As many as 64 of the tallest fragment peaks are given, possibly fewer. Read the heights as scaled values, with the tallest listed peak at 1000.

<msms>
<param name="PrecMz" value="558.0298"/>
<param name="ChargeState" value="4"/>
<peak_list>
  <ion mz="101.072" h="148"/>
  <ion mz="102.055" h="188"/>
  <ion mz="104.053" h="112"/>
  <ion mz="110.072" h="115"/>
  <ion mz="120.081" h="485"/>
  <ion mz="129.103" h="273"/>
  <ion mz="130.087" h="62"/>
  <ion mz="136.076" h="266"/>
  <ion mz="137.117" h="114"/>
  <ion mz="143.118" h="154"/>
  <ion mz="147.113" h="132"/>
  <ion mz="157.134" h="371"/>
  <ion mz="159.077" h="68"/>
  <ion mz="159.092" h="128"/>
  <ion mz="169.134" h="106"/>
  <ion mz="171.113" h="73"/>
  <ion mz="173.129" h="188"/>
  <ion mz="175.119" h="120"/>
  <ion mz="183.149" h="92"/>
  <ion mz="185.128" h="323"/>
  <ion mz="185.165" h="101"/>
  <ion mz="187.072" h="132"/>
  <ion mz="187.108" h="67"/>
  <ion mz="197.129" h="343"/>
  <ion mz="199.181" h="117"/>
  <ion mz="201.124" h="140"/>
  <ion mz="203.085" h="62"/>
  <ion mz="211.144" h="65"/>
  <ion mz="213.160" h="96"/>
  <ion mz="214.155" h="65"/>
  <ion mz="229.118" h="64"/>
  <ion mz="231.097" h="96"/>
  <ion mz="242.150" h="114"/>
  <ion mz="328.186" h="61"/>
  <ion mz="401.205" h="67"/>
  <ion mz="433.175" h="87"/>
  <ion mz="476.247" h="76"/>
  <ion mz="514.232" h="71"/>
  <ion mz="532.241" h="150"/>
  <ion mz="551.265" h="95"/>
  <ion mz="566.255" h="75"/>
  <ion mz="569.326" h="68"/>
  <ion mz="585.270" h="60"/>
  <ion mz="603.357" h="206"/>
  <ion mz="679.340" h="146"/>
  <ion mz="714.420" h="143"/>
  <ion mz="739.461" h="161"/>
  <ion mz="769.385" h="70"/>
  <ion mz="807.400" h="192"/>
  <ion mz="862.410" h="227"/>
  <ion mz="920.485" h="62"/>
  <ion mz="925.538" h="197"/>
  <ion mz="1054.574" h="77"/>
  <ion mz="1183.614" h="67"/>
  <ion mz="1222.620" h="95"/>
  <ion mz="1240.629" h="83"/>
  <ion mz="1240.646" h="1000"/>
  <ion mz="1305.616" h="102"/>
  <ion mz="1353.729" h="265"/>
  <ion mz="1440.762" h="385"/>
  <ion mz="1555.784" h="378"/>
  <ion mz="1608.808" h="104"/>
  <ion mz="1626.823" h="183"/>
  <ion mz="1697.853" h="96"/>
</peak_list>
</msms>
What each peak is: {"y1": 185.128, "y5": 603.357, "y6": 739.461, "y7": 925.538, "y8": 1054.574, "y9": 1183.614, "y10": 1240.646, "y11": 1353.729, "y12": 1440.762, "y13": 1555.784, "y14": 1626.823, "y15": 1697.853, "b2": 203.085, "b4": 433.175, "b5": 532.241, "y10-H2O": 1222.620, "y13-H2O++": 769.385, "y14-H2O": 1608.808, "b5-H2O": 514.232, "b6-H2O": 585.270, "internal VA-CO": 143.118, "internal AD-CO": 159.077, "internal VA": 171.113, "internal SL-CO": 173.129, "internal AD": 187.072, "internal SL": 201.124, "internal EV": 229.118, "internal TE": 231.097, "internal VAA": 242.150, "internal ATEV": 401.205, "Imm-E": 102.055, "Imm-M": 104.053, "Imm-Y": 136.076, "Imm-W": 159.092}
Candidates, best first:
#1 MATEVAADSLGEEWK[+8.0142]GYVVR[+10.0083] (very high)
Formula: C85[13C]12H151N19[15N]6O32S
Precursor error: -0.1 ppm
Share of listed intensity explained: 58%
Bonds covered: 14 of 19
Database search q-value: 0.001

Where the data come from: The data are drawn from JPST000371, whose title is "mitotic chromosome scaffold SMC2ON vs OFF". Source organism: Gallus gallus. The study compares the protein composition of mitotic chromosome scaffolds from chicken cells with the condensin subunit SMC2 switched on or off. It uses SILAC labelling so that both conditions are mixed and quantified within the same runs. Experimental condition: material: mitotic chromosome scaffold; silac mix: SMC2 on versus SMC2 off. The protease here was trypsin. Which instrument? LTQ Orbitrap Velos.